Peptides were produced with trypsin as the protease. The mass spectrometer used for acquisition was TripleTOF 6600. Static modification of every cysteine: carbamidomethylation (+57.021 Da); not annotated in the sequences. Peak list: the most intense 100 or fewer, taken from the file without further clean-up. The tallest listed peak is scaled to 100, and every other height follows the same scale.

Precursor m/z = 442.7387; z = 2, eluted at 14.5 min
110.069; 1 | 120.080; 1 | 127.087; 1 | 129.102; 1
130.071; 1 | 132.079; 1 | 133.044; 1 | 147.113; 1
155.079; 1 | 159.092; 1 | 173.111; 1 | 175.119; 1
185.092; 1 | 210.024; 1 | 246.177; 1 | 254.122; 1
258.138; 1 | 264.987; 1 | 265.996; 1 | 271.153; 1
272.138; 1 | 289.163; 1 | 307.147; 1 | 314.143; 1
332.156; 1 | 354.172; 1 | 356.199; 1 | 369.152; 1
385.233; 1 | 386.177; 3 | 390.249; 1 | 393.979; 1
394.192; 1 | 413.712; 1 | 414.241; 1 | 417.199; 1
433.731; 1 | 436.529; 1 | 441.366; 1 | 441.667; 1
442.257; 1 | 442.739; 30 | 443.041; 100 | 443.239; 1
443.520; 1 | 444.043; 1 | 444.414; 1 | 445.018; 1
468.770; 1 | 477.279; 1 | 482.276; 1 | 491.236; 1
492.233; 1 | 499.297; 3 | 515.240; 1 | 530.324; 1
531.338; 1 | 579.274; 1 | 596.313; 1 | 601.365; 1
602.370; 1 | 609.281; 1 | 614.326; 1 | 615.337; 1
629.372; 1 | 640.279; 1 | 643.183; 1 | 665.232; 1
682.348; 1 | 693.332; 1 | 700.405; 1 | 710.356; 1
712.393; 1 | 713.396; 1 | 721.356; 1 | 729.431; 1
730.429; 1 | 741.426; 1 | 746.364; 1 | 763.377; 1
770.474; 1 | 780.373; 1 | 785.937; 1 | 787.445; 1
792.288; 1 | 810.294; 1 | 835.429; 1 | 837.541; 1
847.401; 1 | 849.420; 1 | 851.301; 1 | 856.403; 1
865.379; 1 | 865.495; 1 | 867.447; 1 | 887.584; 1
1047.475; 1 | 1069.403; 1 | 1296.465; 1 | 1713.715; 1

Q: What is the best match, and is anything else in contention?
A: NRDPLNR, probability 0.90

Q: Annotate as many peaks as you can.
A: 175.119 y1; 254.122 b2-NH3; 271.153 b2; 272.138 y2-NH3; 289.163 y2; 369.152 b3-NH3; 386.177 b3; 433.731 p-H2O 2+; 442.739 p 2+; 443.239 p 2+ isotope; 482.276 y4-NH3; 499.297 y4; 596.313 b5; 614.326 y5; 693.332 b6-NH3; 710.356 b6